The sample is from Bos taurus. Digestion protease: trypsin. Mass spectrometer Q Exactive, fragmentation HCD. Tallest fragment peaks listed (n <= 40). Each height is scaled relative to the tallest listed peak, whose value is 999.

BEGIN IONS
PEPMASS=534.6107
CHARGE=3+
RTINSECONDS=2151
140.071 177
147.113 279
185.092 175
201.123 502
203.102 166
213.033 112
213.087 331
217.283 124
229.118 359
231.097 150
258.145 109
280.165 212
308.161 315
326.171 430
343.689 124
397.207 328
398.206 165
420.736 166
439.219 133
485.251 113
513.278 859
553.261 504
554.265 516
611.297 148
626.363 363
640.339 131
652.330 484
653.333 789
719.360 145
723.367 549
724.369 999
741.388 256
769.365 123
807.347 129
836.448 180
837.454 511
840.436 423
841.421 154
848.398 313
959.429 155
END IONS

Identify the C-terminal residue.
Lysine, symbol K.

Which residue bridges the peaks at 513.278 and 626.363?
A gap of 113.085 fits leucine or isoleucine (L/I), residue mass 113.084.

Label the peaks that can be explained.
147.113 (y1); 719.360 (y6); 848.398 (y7); 723.367 (y12(2+)); 513.278 (b4); 626.363 (b5); 959.429 (y8-17)

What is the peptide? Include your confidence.
1. RLQDLQEENESLK, probability 0.99